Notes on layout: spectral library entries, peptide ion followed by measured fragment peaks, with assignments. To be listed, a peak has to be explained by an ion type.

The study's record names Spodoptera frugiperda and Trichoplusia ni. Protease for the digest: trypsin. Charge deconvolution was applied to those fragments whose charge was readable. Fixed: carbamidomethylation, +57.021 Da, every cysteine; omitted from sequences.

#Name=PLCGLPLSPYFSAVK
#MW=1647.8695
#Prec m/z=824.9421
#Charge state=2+
mass/charge, Abundance, annotation
120.081, 236, immonium F
129.102, 155, y1-H2O+
130.086, 109, y1-NH3+
133.043, 144, immonium C(cam)
136.076, 354, immonium Y
147.113, 160, y1+
183.149, 728, a2+
201.124, 126, internal LS
211.144, 400, b2+
218.060, 294, internal CG
228.171, 70, y2-H2O+
233.129, 52, internal PY-CO
246.181, 65, y2+
261.124, 112, internal PY
268.166, 81, internal GLP
280.166, 66, internal PLS-H2O
298.176, 143, internal PLS
331.143, 447, internal LCG
343.181, 50, a3+
348.157, 55, internal SPY
371.174, 272, b3+
400.203, 127, a4+
404.251, 120, y4+
408.192, 111, internal PYF
428.196, 474, b4+
495.223, 90, internal SPYF
513.286, 532, a5+
541.281, 178, b5+
551.321, 108, y5+
566.260, 137, internal PYFSA
665.328, 109, internal PYFSAV
705.365, 87, internal PLSPYF
811.436, 478, y7+
898.467, 237, y8+
1090.595, 57, y10-H2O+
1108.605, 999, y10+
1438.739, 69, y13+
Match confidence: secure

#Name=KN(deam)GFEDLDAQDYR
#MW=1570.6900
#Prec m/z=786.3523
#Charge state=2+
mass/charge, Abundance, annotation
120.081, 181, immonium F
136.076, 76, immonium Y
158.092, 51, y1-NH3+
175.119, 220, y1+
177.102, 38, internal GF-CO
205.097, 36, internal GF
226.119, 116, b2-H2O+
227.102, 49, b2-NH3+
244.129, 107, b2+
301.152, 27, b3+
320.124, 51, internal N(deam)GF
321.156, 55, y2-NH3+
338.182, 999, y2+
453.210, 38, y3+
577.261, 45, b5+
581.265, 25, y4+
652.305, 324, y5+
692.286, 63, b6+
767.328, 166, y6+
777.351, 40, p-H2O++
777.841, 24, p-NH3++
805.371, 26, b7+
880.416, 206, y7+
920.398, 55, b8+
995.442, 202, y8+
1106.477, 49, y9-H2O+
1124.489, 196, y9+
1234.524, 71, b11+
1271.548, 23, y10+
1328.576, 221, y11+
1425.581, 23, y12-H2O+
1443.602, 226, y12+
Match confidence: secure